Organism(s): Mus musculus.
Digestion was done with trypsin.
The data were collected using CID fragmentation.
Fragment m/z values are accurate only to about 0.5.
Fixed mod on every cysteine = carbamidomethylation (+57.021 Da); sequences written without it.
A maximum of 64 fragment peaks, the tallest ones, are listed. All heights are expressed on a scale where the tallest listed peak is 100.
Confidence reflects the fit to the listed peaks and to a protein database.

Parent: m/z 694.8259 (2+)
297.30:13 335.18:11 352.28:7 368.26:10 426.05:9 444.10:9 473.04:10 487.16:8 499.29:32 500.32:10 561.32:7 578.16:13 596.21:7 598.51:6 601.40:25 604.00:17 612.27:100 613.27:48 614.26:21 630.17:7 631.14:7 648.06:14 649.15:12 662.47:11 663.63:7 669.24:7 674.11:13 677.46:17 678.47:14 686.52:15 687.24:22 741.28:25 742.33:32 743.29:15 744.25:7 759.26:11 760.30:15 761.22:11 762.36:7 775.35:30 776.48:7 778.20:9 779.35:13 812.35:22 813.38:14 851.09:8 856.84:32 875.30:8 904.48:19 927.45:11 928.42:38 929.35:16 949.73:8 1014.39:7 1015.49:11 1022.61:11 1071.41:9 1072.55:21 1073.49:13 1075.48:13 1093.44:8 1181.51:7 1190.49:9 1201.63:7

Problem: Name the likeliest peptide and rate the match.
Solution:
* TSEGSWEPFASGK(+6)	0.99

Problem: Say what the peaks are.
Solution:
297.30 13 y(3)
335.18 11 unknown
352.28 7 unknown
368.26 10 y(4)
426.05 9 unknown
444.10 9 b(5)-H2O
473.04 10 unknown
487.16 8 unknown
499.29 32 unknown
500.32 10 unknown
561.32 7 unknown
578.16 13 unknown
596.21 7 unknown
598.51 6 unknown
601.40 25 unknown
604.00 17 unknown
612.27 100 y(6)
613.27 48 y(6)+i
614.26 21 unknown
630.17 7 b(6)-H2O
631.14 7 b(6)-NH3
648.06 14 b(6)
649.15 12 unknown
662.47 11 unknown
663.63 7 unknown
669.24 7 unknown
674.11 13 unknown
677.46 17 unknown
678.47 14 unknown
686.52 15 unknown
687.24 22 unknown
741.28 25 y(7)
742.33 32 unknown
743.29 15 unknown
744.25 7 unknown
759.26 11 b(7)-H2O
760.30 15 unknown
761.22 11 unknown
762.36 7 unknown
775.35 30 unknown
776.48 7 unknown
778.20 9 unknown
779.35 13 unknown
812.35 22 unknown
813.38 14 unknown
851.09 8 unknown
856.84 32 unknown
875.30 8 unknown
904.48 19 unknown
927.45 11 y(8)
928.42 38 unknown
929.35 16 unknown
949.73 8 unknown
1014.39 7 y(9)
1015.49 11 unknown
1022.61 11 unknown
1071.41 9 y(10)
1072.55 21 unknown
1073.49 13 unknown
1075.48 13 unknown
1093.44 8 unknown
1181.51 7 unknown
1190.49 9 unknown
1201.63 7 unknown

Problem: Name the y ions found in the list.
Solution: y3, y4, y6, y7, y8, y9 and y10.

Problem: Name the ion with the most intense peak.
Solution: At m/z 612.27 the ion is y(6), which denotes the last 6 residues (PFASGK), charge 1+.

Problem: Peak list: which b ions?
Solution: b6.

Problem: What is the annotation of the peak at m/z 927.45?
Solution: At m/z 927.45 the ion is y(8), which denotes the last 8 residues (WEPFASGK), charge 1+.